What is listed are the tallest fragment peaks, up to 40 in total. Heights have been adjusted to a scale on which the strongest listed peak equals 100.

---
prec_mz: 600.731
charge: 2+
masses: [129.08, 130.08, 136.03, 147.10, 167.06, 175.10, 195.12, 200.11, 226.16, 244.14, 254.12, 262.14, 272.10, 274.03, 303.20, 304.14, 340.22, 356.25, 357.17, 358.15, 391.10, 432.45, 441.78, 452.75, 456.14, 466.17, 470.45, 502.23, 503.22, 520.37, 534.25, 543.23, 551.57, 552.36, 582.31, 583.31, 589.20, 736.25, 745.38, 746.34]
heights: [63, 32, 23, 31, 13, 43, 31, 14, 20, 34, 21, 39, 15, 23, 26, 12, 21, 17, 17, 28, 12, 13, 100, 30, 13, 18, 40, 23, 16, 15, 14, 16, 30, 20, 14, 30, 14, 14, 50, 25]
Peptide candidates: {"YGHGVS(ph)EEDK": "99%"}
Molecular formula: C47H70N13O22P
Intensity explained: 51%
Protein's organism: Mus musculus
Order not shown by the fragments: Y1-H3, G4-S6
Fragment ions: 129.08 -> y1-H2O; 147.10 -> y1; 262.14 -> y2; 340.22 -> b3-H2O; 358.15 -> b3; 391.10 -> y3; 441.78 -> y8-H3PO4^2+; 470.45 -> y9-H3PO4^2+ or b8^2+; 502.23 -> y4-H2O; 520.37 -> y4; 551.57 -> precursor-H3PO4^2+; 583.31 -> b6-H3PO4; 589.20 -> y5-H3PO4; 745.38 -> y7-H3PO4; 746.34 -> y7-H3PO4 isotope

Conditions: The sample under study is from Mus musculus. The spectra were recorded on Orbitrap Fusion Lumos. The fragment scans are low resolution (about ±0.5 m/z).